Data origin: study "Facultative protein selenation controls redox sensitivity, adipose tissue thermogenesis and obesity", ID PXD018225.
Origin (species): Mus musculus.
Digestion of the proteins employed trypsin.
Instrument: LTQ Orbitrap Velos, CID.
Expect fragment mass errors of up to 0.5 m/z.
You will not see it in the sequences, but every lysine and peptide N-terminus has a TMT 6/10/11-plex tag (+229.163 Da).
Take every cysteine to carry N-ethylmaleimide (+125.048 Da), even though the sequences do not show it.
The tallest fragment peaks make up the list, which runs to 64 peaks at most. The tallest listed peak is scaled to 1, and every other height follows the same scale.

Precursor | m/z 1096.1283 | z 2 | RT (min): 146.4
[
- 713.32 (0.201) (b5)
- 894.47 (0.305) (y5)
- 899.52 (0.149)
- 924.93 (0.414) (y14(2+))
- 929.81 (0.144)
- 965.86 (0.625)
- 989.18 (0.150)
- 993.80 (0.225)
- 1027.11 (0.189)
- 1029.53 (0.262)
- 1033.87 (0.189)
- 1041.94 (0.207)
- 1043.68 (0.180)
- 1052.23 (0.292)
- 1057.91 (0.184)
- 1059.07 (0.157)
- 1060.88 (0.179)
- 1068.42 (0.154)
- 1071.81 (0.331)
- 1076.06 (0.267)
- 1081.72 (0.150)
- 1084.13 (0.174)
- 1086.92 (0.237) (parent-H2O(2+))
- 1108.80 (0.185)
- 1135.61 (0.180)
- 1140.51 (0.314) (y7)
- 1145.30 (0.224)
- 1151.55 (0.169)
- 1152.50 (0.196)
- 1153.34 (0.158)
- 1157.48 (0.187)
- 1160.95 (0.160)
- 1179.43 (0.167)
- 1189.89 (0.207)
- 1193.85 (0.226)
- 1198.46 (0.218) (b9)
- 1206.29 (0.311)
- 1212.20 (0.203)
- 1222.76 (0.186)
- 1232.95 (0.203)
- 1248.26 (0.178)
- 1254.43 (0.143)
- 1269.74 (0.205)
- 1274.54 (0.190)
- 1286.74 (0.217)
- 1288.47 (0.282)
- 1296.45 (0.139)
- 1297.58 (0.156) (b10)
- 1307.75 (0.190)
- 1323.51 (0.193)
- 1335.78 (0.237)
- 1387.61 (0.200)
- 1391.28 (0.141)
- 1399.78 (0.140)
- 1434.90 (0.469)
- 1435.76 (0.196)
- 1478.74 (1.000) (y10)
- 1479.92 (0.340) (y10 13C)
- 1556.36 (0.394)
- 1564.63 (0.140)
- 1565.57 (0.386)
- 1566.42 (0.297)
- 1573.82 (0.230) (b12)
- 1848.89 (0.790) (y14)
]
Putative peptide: LPSGEPLQFVFEEIK (prob. 0.90)
Modifications: only the fixed ones
Protein's organism: Mus musculus
Precursor neutral mass: 2190.242 Da